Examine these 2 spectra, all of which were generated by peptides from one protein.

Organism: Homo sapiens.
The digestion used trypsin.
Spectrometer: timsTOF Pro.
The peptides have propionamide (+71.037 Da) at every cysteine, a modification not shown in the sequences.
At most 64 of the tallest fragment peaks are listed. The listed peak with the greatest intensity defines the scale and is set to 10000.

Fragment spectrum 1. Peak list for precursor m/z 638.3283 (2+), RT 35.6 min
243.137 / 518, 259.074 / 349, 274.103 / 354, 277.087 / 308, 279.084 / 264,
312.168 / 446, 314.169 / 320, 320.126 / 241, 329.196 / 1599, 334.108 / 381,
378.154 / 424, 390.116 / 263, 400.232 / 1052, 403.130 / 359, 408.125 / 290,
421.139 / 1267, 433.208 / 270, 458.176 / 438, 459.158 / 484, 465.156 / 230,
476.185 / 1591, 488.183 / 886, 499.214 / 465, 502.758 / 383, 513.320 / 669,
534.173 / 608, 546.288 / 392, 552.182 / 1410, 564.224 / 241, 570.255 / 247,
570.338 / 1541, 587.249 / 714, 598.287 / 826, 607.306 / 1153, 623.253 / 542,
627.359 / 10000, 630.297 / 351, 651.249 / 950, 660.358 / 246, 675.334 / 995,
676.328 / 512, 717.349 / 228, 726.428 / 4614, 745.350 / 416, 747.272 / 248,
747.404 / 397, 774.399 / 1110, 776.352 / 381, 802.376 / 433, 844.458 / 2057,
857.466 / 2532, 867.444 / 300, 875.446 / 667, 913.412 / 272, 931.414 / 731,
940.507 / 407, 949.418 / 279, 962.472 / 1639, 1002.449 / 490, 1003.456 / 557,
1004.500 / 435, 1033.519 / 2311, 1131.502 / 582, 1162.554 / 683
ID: IEASTVEIEER
ID confidence: 0.99
Ions assigned: 243.14 b2 | 314.17 b3 | 433.21 y3 | 546.29 y4 | 675.33 y5 | 774.40 y6 | 875.45 y7 | 962.47 y8 | 1033.52 y9 | 1162.55 y10

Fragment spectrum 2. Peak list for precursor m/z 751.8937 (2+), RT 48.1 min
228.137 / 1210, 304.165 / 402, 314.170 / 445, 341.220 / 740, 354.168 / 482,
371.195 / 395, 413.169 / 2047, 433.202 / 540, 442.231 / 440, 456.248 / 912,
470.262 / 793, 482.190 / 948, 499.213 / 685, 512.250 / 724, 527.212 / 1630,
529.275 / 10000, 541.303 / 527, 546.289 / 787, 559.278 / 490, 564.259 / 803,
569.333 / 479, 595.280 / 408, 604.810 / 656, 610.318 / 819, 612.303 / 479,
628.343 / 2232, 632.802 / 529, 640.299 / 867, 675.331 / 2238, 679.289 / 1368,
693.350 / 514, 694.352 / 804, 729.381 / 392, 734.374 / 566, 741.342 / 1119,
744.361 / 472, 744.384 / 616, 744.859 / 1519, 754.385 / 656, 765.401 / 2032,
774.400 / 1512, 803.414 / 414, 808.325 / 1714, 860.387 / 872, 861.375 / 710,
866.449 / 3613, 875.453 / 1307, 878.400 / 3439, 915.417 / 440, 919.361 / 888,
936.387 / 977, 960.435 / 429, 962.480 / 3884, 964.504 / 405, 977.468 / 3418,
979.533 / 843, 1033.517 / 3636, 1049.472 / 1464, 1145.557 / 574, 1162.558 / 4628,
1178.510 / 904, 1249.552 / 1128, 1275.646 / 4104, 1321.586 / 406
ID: VQIEASTVEIEER
ID confidence: 0.99
Ions assigned: 228.14 b2 | 304.17 y2 | 314.17 IEA internal | 341.22 b3 | 371.20 QIE internal | 433.20 y3 | 442.23 QIEA internal | 470.26 b4 | 541.30 b5 | 546.29 y4 | 610.32 b6-H2O | 675.33 y5 | 693.35 y12-H2O^2 | 729.38 b7 | 774.40 y6 | 875.45 y7 | 962.48 y8 | 1033.52 y9 | 1162.56 y10 | 1275.65 y11

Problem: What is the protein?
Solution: Septin-2 (SEPTIN2, Q15019).

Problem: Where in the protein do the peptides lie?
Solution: VQIEASTVEIEER (79-91), IEASTVEIEER (81-91).

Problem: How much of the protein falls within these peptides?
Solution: Out of 361 residues, 13; that is 4%.